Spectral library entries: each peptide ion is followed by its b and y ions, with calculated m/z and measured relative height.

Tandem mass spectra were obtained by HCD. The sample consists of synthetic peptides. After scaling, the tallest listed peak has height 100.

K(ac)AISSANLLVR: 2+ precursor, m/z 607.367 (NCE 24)
175.12   9 y1
242.15   66 b2
274.19   7 y2
355.23   55 b3
387.27   8 y3
442.27   9 b4
486.80   2 y9^2
500.36   3 y4
522.31   1 y10^2
529.30   1 b5
614.40   8 y5
685.44   14 y6
772.47   34 y7
827.46   4 b8
859.50   100 y8
940.55   1 b9
972.58   91 y9
1039.61   2 b10
1043.62   16 y10

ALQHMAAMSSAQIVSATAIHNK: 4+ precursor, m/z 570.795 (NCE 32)
131.08   7 y2^2
147.11   33 y1
185.13   8 b2
261.16   26 y2
313.19   9 b3
326.67   3 b6^2
342.20   7 y6^2
362.18   3 b7^2
377.71   4 y7^2
398.21   49 y3
421.23   16 y8^2
427.70   4 b8^2
450.25   10 b4
470.76   14 y9^2
471.22   2 b9^2
511.30   20 y4
527.31   11 y10^2
581.29   22 b5
582.34   35 y5
591.34   6 y11^2
614.28   2 b12^2
626.85   6 y12^2
652.32   35 b6
670.37   9 y13^2
683.38   33 y6
713.89   12 y14^2
723.36   78 b7
754.42   29 y7
779.41   4 y15^2
841.45   100 y8
854.40   18 b8
885.44   9 b18^2
940.52   69 y9
1028.47   2 b10
1053.61   18 y10
1181.66   3 y11
1227.56   3 b12

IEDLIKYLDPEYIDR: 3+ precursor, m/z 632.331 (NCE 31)
175.12   10 y1
290.15   3 y2
358.16   4 b3
396.70   66 y6^2
403.23   7 y3
438.25   1 b7^2
454.21   6 y7^2
471.24   7 b4
566.29   29 y4
584.33   1 b5
695.34   17 y5
712.42   58 b6
792.39   100 y6
875.49   38 b7
907.42   28 y7
988.57   6 b8
1020.50   8 y8
1103.60   15 b9
1183.56   4 y9

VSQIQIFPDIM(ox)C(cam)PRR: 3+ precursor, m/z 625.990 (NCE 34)
175.12   38 y1
187.11   15 b2
294.66   2 y4^2
315.17   42 b3
368.17   2 y5^2
424.72   73 y6^2
428.25   15 b4
482.23   5 y7^2
530.75   69 y8^2
556.31   5 b5
588.30   6 y4
604.29   100 y9^2
660.83   82 y10^2
781.40   57 y12^2
845.43   5 y13^2
848.42   17 y6
888.95   15 y14^2
963.45   1 y7
1060.50   13 y8
1207.57   4 y9

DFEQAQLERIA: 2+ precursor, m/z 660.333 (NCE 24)
203.14   15 y2
263.10   44 b2
359.24   45 y3
392.15   37 b3
400.73   2 y7^2
464.76   8 y8^2
488.28   45 y4
520.20   24 b4
529.29   17 y9^2
559.27   100 b9^2
591.24   34 b5
601.37   52 y5
602.82   3 y10^2
615.81   12 b10^2
719.30   15 b6
729.43   59 y6
800.46   72 y7
832.38   16 b7
928.52   39 y8
961.43   8 b8
1057.56   20 y9
1117.53   23 b9